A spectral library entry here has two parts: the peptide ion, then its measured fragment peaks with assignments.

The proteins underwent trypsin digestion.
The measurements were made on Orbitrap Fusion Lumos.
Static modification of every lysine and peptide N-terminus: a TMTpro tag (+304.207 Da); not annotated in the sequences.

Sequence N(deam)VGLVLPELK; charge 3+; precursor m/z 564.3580
226.810	51	?
226.825	708	?
227.103	127	internal-PE
230.170	289	?
232.177	42	?
233.180	120	?
265.512	36	?
304.211	45	?
305.214	265	cleaved tag
331.224	36	?
333.190	66	?
336.201	73	?
340.186	49	internal-LPE
343.667	40	?
387.283	53	?
388.289	202	?
395.753	111	y4++
405.315	39	?
420.240	110	b1
450.319	141	?
451.320	999	y1
460.301	52	?
461.305	178	?
492.246	57	?
546.348	86	?
547.333	241	?
548.335	433	a3
576.331	195	b3
586.297	79	?
641.363	56	?
673.332	68	?
675.335	48	?
678.374	44	?
689.414	375	b4
693.442	122	y3
733.034	44	?
788.486	268	b5
790.495	173	y4
1028.678	39	?
Confidence in the match: confident

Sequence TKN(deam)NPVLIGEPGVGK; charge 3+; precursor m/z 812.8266
120.081	107	?
216.098	84	?
226.822	436	?
230.170	105	?
247.108	104	?
252.134	193	?
270.144	47	?
283.143	78	?
305.214	54	cleaved tag
329.199	64	?
338.203	106	?
373.722	171	?
381.246	103	y5++
394.176	285	?
410.203	71	?
415.240	533	?
424.246	327	?
450.759	865	?
451.321	64	y1
459.765	101	?
477.299	513	b3++
485.269	161	?
494.274	155	?
502.786	75	?
503.280	64	?
508.342	286	y2
534.320	231	b4++
558.306	113	?
560.336	77	?
577.345	88	?
578.346	999	?
582.848	135	b5++
607.410	50	y3
618.381	161	?
632.382	372	b6++
640.842	188	?
664.430	88	y4
688.923	450	b7++
745.964	110	?
746.437	477	?
761.484	476	y5
773.976	103	b9++
780.928	358	?
825.001	49	?
829.472	134	?
838.491	51	b10++
838.999	81	b10++ iso1
846.481	63	?
847.485	261	?
900.509	114	?
918.521	284	?
947.547	167	y7
953.595	89	b3
987.538	186	?
1004.560	47	?
1005.549	175	?
1022.576	56	?
1060.629	46	y8
1067.636	54	b4
1115.602	78	?
1133.613	205	?
1140.678	49	?
1141.672	68	?
1399.711	67	?
Confidence in the match: confident